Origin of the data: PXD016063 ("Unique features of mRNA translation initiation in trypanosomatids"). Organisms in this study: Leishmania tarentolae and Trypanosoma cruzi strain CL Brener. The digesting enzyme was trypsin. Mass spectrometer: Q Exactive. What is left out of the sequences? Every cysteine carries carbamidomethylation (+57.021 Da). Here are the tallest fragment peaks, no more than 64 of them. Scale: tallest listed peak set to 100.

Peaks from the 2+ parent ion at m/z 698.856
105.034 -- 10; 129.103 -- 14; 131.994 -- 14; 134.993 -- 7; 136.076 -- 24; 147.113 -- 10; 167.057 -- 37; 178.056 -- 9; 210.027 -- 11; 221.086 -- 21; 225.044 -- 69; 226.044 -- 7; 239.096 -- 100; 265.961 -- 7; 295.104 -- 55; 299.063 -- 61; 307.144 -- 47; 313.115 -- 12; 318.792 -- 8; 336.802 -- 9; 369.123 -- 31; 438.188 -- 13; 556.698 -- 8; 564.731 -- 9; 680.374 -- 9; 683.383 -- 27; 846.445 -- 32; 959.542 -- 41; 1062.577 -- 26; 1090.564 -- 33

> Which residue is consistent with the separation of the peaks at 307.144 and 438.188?
A difference of 131.044 is observed; it matches methionine (M), residue mass 131.040.

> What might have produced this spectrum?
RVNEAIYLMCK [very high]

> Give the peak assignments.
129.103 is y(1)-H2O, 136.076 is imm. Y, 147.113 is y(1), 307.144 is y(2), 438.188 is y(3), 683.383 is b(6), 846.445 is b(7), 959.542 is b(8), 1062.577 is a(9), 1090.564 is b(9)

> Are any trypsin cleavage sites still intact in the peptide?
Yes; the enzyme missed 1, after R1.

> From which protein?
40S ribosomal protein S5, putative (Tc00.1047053506297.150, Q4E0Q3, Trypanosoma cruzi), residues 132 to 142; number of other genes with the same peptide: 1.

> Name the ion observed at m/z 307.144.
For m/z 307.144, the assignment is y(2): the last 2 residues (CK), charge 1+.